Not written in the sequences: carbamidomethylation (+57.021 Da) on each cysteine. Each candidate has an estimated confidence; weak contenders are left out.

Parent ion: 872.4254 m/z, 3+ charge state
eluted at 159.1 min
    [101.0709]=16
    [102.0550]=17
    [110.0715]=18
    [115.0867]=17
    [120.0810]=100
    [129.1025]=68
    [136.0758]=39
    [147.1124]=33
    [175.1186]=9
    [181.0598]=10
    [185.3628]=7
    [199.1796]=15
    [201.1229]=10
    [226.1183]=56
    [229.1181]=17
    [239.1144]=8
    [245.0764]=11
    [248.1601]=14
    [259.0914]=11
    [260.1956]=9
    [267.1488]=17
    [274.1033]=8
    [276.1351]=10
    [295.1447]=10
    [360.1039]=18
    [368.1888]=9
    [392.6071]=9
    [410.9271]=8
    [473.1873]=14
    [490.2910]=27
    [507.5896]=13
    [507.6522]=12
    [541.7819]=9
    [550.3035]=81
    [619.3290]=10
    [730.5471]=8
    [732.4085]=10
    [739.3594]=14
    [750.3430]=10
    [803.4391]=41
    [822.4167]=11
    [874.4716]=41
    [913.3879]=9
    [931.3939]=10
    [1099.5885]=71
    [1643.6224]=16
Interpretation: FFQSFSDALIDEDPQAALEELTK at M+1
Estimated confidence: 90%
Elemental formula: C118H176N26O41 | Share of listed intensity explained: 74% | Protein's organism: Homo sapiens | Order taken from the database: Q3-D13, P14-Q15, E20-L21
Annotated peaks: 147.1124: y1, 248.1601: y2, 490.2910: y4, 619.3290: y5, 732.4085: y6, 803.4391: y7, 874.4716: y8, 1099.5885: y10, 550.3035: y10^2, 295.1447: b2, 129.1025: y1-18, 541.7819: y10-17^2, 913.3879: b8-17, 267.1488: a2, 201.1229: int ID-28, 226.1183: int PQ, 229.1181: int ID, 245.0764: int DE, 259.0914: int EE, 274.1033: int SDA, 276.1351: int FQ, 360.1039: int DED, 473.1873: int IDED, 101.0709: Q immonium, 102.0550: E immonium, 120.0810: F immonium

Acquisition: Sample source (organism): Homo sapiens. Experimental condition: strain: primary erythroid progenitor (CFU-E) cells; material: whole cell lysate; clinical group: healthy donor; treatment: unstimulated, growth factor deprived; method: label-free LC-MS/MS, Q Exactive. The enzyme used for digestion was trypsin. Which fragmentation method? HCD.